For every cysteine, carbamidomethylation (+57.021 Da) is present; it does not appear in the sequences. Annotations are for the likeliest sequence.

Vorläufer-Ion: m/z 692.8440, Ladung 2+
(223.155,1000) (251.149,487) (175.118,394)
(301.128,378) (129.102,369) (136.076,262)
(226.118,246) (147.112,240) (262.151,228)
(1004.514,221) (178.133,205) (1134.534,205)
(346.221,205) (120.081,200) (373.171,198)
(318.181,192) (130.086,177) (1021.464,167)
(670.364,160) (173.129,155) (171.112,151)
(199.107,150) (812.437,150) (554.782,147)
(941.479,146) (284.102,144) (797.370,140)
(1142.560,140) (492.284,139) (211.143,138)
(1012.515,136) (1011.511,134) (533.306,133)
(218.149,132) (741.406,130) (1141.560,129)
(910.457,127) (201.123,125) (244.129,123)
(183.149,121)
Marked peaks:
ion	m/z
y1	147.112
y2	218.149
y10	1021.464
y11	1134.534
b2	251.149
y1-18	129.102
y1-17	130.086
y2-17	201.123
b3-18	346.221
a2	223.155
Top candidate: HIIN[+0.9840]SAAAQMEAK
How sure: 0.60
Alternatives: something unlisted (0.40)
Observed mass: 1383.673 Da

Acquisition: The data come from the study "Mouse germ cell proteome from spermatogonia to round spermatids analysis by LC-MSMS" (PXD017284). The sample was obtained from Mus musculus. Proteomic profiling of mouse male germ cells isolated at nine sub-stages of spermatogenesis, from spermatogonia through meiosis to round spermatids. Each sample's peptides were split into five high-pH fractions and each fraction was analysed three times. Sample details: material: male germ cells; fraction: fraction 1. enzyme=trypsin. Tandem mass spectra were obtained on Q Exactive HF by means of HCD fragmentation.